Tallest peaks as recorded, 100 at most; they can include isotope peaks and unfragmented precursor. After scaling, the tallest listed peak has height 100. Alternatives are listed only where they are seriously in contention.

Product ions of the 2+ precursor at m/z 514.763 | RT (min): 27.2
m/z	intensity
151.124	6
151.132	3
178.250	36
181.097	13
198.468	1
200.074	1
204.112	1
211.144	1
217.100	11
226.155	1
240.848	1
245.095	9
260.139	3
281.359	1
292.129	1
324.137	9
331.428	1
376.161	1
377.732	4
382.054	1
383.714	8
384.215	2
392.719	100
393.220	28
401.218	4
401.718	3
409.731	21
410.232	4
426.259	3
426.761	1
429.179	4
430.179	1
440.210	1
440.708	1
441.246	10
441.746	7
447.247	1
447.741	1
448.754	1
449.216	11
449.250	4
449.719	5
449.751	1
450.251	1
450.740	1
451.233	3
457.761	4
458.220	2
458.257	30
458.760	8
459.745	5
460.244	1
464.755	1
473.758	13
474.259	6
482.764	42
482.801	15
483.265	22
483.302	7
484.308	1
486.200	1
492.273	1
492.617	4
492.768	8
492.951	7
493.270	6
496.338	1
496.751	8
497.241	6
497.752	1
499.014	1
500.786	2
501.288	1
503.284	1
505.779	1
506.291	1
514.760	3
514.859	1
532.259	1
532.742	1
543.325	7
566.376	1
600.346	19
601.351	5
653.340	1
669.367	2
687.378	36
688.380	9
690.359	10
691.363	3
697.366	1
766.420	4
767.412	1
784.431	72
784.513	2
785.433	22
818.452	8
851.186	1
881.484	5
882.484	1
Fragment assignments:
* 543.325 = y5
* 600.346 = y6 +G
* 687.378 = y7 +S
* 784.431 = y8 +P
* 392.719 = y8^2+
* 881.484 = y9 +P
* 441.246 = y9^2+
* 245.095 = b2 +M(+15.99)P
* 429.179 = b4 +PS
* 486.200 = b5 +G
* 449.216 = b9^2+
* 669.367 = y7-18
* 766.420 = y8-18
* 383.714 = y8-18^2+
* 181.097 = b2-64
* 324.137 = b3-18
* 440.210 = b9-18^2+
* 217.100 = a2
* 482.764 = parent-64^2+
* 514.760 = parent^2+
* 384.215 = y8-18^2+ M+1
* 393.220 = y8^2+ M+1
* 430.179 = b4 M+1
* 440.708 = b9-18^2+ M+1
* 441.746 = y9^2+ M+1
* 449.719 = b9^2+ M+1
* 483.265 = parent-64^2+ M+1
* 601.351 = y6 M+1
* 688.380 = y7 M+1
* 785.433 = y8 M+1
* 882.484 = y9 M+1
Candidates: {"M(+15.99)PPSGPRGTL": "almost certain"}
Monoisotopic mass: 1027.5121 Da
Backbone bonds with an ion: 6 of 9
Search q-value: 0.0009
Precursor neutral mass: 1027.511 Da
Residues the ladder does not order: P6-T9

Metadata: The sample originates from Homo sapiens. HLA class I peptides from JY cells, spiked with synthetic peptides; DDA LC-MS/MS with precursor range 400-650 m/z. Conditions of this sample: strain: JY cell line. Protease digestion: not performed. Fragmentation method: CID.